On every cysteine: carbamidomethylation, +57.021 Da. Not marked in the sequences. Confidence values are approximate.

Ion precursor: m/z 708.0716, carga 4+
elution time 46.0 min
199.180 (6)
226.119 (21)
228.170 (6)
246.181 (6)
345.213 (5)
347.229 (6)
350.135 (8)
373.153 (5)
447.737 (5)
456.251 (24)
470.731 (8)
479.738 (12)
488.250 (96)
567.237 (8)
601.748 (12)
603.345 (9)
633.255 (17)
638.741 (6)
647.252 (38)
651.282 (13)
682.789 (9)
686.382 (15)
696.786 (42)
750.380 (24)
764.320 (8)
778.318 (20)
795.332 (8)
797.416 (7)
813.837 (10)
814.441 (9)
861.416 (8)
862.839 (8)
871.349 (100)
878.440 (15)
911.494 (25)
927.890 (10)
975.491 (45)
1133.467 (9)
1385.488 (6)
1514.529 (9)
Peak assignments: 246.181 is y(2) +VK, 347.229 is y(3) +T, 603.345 is y(5) +QQ, 750.380 is y(6) +M(ox), 878.440 is y(7) +Q, 975.491 is y(8) +P, 488.250 is y(8)²⁺, 228.170 is b(2) +KV, 795.332 is b(6), 1133.467 is b(9) +SNH, 567.237 is b(9)²⁺, 647.252 is b(10)²⁺ +C, 696.786 is b(11)²⁺ +V, 778.318 is b(12)²⁺ +Y, 813.837 is b(13)²⁺ +A, 871.349 is b(14)²⁺ +D, 927.890 is b(15)²⁺ +I, 651.282 is b(16)³⁺ +P, 686.382 is y(6)-CH4SO, 814.441 is y(7)-CH4SO, 861.416 is y(7)-NH3, 911.494 is y(8)-CH4SO, 456.251 is y(8)-CH4SO²⁺, 479.738 is y(8)-NH3²⁺, 638.741 is b(10)-NH3²⁺, 862.839 is b(14)-NH3²⁺, 226.119 is int(PQ), 350.135 is int(YAD), 373.153 is int(PQM(ox))
Assignment: KVECYDSNHCVYADIPQM(ox)QQTVK
Posterior probability: 0.99
Modified residues: oxidation on M18; Monoisotopic mass: 2828.2568 Da; Precursor mass error: +0.2 ppm; Bond coverage: 14 of 22; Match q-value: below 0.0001; Order not fixed by the main ion series: K1-V2, E3-D6, S7-H9, V22-K23

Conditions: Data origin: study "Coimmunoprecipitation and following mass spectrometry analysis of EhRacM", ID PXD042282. Origin (species): Entamoeba histolytica HM-1:IMSS. Recorded for this sample: strain: HM-1:IMSS; material: trophozoites; genotype: HA-EhRacM overexpression; treatment: DSP crosslinking; medium: BIS medium; extract: anti-HA co-immunoprecipitation eluate. The digestion used trypsin. Analysis was carried out on Orbitrap Fusion Lumos.